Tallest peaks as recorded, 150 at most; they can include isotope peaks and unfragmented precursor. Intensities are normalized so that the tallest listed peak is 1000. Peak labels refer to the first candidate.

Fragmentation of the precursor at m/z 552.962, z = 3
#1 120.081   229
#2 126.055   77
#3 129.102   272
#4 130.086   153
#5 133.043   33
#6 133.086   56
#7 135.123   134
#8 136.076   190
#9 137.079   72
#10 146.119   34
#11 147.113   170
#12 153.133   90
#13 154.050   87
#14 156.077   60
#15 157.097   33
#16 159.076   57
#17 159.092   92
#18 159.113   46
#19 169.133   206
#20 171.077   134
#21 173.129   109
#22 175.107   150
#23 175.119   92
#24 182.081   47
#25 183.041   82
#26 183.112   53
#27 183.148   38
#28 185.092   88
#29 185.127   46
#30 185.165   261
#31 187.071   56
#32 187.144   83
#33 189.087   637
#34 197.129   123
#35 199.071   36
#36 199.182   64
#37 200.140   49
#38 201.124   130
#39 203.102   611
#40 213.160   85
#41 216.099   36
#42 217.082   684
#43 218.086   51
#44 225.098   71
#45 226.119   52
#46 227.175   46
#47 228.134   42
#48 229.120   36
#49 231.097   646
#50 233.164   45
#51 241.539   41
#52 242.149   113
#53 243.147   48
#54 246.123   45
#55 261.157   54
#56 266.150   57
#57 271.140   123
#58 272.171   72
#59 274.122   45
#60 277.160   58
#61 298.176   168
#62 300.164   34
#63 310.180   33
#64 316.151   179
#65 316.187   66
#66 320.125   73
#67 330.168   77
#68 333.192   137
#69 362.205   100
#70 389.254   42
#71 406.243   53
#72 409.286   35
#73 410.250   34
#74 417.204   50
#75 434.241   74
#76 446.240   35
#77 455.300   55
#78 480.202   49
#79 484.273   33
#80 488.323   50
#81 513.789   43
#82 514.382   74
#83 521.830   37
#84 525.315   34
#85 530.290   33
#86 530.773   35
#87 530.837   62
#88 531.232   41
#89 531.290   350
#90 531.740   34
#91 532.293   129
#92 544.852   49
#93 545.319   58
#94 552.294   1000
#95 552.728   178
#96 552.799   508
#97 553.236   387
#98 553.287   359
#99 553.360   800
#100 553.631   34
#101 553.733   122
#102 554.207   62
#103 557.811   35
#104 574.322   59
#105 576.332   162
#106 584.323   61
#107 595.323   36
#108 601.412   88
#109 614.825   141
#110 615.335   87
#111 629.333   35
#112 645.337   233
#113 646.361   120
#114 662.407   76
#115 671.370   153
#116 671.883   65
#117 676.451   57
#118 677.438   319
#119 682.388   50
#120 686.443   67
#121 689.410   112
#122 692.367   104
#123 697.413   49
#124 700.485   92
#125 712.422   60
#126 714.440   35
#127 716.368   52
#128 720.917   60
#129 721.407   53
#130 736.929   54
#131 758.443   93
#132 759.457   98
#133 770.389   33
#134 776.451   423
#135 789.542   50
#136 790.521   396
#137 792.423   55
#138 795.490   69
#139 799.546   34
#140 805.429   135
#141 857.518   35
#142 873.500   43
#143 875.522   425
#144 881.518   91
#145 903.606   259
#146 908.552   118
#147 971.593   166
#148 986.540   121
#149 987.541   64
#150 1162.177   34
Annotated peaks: 147.113 (y1+), 333.192 (y2+), 434.241 (y3+), 531.290 (y4+), 266.150 (y4++), 645.337 (y5+), 614.825 (y9++), 217.082 (b2+), 316.151 (b3+), 671.370 (b5+), 129.102 (y1-H2O+), 130.086 (y1-NH3+), 199.071 (b2-H2O+), 189.087 (a2+), 455.300 (internal VIK[GG]), 584.323 (internal IK[GG]NN), 159.092 (imm W), 218.086 (b2+ iso1), 532.293 (y4+ iso1), 615.335 (y9++ iso1)
Sequences that fit:
#1 SEVIK[GG]NNLNPTWK | 99%
Modified residues: a diglycine remnant of ubiquitin on K5
Molecular formula: C73H117N21O23
Explained intensity: 20%
Backbone bonds with an ion: 9 of 12
Protein: Copine-1 (CPNE1, Q99829)
Organism: Homo sapiens
Neutral mass: 1655.864 Da

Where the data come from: This sample is of Homo sapiens origin. Recorded for this sample: material: kidney cells; treatment: proteasome inhibitor MG132; dose: 1 mM; time: 16 hours; medium: SILAC DMEM with 10% dialyzed fetal bovine serum; extract: K-ε-GG ubiquitin remnant peptide enrichment; method: SILAC (heavy Arg10/Lys6 vs light), Orbitrap Elite; silac mix: ASB11 overexpression (heavy) vs empty vector (light). Proteins were proteolysed with trypsin. Precursor fragmentation: HCD.